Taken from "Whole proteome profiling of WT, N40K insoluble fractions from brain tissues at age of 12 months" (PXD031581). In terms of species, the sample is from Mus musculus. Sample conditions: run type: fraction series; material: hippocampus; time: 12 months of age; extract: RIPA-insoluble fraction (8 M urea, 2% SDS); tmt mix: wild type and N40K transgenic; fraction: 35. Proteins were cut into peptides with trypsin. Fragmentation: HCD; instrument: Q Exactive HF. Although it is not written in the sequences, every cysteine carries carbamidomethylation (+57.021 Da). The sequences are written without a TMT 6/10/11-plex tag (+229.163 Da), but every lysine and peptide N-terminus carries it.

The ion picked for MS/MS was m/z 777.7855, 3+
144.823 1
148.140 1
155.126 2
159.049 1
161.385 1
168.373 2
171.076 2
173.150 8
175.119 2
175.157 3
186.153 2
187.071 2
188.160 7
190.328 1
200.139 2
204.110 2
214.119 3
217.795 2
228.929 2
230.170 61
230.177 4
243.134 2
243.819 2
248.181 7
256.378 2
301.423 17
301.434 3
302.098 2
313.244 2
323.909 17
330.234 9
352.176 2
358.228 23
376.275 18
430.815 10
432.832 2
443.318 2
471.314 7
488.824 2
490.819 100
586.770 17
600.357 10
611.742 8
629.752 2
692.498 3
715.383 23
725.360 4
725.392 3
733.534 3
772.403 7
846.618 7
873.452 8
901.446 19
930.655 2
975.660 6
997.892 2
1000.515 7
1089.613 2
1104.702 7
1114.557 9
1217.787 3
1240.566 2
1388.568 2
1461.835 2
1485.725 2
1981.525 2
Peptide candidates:
#1 QLEN[Deamidated]GEVNIEELKK 99%
Modifications: deamidation on N4
Matched intensity: 47%
Bond coverage: 13 of 13
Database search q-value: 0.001
From protein: Dual specificity calcium/calmodulin-dependent 3',5'-cyclic nucleotide phosphodiesterase 1B (Pde1b, Q01065)
Measured neutral mass: 2330.335 Da
Order taken from the database: none
Peak labels:
| m/z | ion |
|---|---|
| 376.28 | y1 |
| 733.53 | y2 |
| 846.62 | y3 |
| 975.66 | y4 |
| 1104.70 | y5 |
| 1217.79 | y6 |
| 358.23 | b1 |
| 471.31 | b2 |
| 600.36 | b3 |
| 715.38 | b4 |
| 772.40 | b5 |
| 901.45 | b6 |
| 1000.52 | b7 |
| 1114.56 | b8 |
| 1485.73 | b11 |
| 330.23 | a1 |
| 443.32 | a2 |
| 873.45 | a6 |
| 302.10 | EN[Deamidated]G internal |
| 230.17 | cleaved tag |